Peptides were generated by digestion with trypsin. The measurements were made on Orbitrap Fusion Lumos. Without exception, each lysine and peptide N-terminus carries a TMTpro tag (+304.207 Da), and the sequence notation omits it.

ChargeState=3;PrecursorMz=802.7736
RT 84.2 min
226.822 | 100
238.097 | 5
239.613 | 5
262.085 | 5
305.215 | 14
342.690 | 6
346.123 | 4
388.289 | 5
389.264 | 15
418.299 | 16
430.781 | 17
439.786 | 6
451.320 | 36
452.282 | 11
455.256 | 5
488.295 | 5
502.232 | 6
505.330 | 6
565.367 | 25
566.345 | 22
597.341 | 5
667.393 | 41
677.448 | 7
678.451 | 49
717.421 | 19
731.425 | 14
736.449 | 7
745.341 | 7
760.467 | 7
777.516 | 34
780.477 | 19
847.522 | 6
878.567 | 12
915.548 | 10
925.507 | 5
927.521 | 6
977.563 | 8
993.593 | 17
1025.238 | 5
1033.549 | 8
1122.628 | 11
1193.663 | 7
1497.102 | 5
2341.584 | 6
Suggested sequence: FLIVTDEATANM(+15.99)LTDK - secure
Chemical formula: C94[13C]14H178N20[15N]4O34S
Theoretical neutral mass: 2405.3009 Da
Bonds covered: 13 of 15
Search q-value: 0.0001
Observed mass: 2405.299 Da
Fragment assignments: 262.085 int. NM(+15.99), 305.215 whole tag, 346.123 int. TDE, 451.320 y1, 452.282 b1, 455.256 y5-H2O(2+), 565.367 b2, 566.345 y2, 667.393 y3, 678.451 b3, 777.516 b4, 780.477 y4, 878.567 b5, 927.521 y5, 977.563 y6-CH4SO, 993.593 b6, 1122.628 b7, 1193.663 b8